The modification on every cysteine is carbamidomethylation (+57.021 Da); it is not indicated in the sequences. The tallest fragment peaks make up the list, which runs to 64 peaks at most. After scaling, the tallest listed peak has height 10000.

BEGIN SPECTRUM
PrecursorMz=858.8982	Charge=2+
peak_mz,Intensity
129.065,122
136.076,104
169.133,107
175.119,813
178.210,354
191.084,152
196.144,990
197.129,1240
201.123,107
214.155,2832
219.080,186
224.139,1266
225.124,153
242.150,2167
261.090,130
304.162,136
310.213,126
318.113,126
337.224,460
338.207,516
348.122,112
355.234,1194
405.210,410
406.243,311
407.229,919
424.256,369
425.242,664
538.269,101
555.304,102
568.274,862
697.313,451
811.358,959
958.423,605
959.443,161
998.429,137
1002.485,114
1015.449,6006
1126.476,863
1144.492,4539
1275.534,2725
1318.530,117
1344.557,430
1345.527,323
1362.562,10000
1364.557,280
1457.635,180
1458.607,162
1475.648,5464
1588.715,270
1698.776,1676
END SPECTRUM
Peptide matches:
  QLISMEGFNEYTER (almost certain)
Mods: none
Molecular formula: C74H113N19O26S
Calculated mass: 1715.7825 Da
Error: -0.4 ppm
Cleavages seen: 12 of 13
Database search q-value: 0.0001
Organism: Trichoplusia ni
Ions assigned:
175.119	y1
304.162	y2
405.210	y3
568.274	y4
697.313	y5
811.358	y6
958.423	y7
1015.449	y8
1144.492	y9
1275.534	y10
1362.562	y11
1475.648	y12
242.150	b2
355.234	b3
998.429	y8-17
1126.476	y9-18
1344.557	y11-18
1345.527	y11-17
1457.635	y12-18
224.139	b2-18
225.124	b2-17
337.224	b3-18
338.207	b3-17
424.256	b4-18
425.242	b4-17
214.155	a2
191.084	int SM-28
201.123	int IS
219.080	int SM
261.090	int ME
318.113	int MEG
348.122	int SME
136.076	Y immonium

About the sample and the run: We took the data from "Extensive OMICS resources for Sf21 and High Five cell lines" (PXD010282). The study covers Spodoptera frugiperda and Trichoplusia ni. Experimental condition: strain: High Five; material: cells; extract: tryptic peptides, high pH reversed-phase prefractionated; method: MaxQuant Andromeda peak list, HCD FTMS. The peptides come from proteins digested with trypsin. The peak lists were processed by MaxQuant, which moves fragments of known charge to their 1+ m/z.